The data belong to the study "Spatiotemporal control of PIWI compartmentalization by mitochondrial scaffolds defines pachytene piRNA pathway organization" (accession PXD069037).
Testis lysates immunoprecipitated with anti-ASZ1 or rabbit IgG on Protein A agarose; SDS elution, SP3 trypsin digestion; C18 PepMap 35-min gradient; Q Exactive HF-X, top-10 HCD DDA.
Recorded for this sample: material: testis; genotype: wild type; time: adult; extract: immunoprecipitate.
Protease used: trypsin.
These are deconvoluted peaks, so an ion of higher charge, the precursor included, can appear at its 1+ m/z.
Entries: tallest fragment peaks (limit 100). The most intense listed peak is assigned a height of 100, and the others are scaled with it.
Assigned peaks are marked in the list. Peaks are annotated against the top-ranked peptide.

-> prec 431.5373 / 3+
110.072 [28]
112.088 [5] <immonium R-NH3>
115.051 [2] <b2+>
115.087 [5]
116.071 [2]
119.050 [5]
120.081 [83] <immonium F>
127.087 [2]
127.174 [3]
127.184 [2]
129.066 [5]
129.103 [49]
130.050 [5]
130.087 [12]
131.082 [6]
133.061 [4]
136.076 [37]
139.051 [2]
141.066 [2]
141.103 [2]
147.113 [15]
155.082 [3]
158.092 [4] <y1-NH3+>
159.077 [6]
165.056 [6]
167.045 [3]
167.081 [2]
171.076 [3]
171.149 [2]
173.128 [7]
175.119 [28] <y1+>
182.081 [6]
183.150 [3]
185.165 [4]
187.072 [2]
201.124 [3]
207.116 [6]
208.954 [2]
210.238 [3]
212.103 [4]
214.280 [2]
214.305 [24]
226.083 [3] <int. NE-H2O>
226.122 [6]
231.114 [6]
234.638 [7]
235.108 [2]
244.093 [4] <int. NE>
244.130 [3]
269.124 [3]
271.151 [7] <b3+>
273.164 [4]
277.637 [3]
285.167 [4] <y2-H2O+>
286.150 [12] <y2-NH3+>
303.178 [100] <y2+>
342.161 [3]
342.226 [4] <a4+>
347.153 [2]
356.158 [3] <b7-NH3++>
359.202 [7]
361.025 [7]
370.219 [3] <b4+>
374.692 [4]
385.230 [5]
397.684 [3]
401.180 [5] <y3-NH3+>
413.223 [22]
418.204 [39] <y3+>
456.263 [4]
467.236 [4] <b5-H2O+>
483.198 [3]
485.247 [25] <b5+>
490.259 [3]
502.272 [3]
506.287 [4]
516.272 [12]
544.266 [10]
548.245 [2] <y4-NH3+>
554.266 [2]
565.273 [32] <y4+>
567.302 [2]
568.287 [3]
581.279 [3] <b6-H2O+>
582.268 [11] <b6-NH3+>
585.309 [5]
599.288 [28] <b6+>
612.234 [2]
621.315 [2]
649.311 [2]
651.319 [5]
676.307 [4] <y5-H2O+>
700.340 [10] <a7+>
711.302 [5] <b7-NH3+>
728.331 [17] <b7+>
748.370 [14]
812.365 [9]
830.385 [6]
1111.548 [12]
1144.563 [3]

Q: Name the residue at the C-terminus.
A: R (arginine).

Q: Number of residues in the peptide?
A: 11 residues.

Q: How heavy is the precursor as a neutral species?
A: 1291.590 Da, obtained as 3 × (m/z − 1.00728).

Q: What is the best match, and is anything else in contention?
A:
1. GGRVDNEFDQR (prob. 0.99)

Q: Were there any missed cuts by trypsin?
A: 1 skipped, after R3.

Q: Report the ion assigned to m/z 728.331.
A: It is b7+ at m/z 728.331: the first 7 residues (GGRVDNE), charge 1+.

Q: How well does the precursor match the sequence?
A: Error in ppm: -0.4 (calculated m/z 431.5375).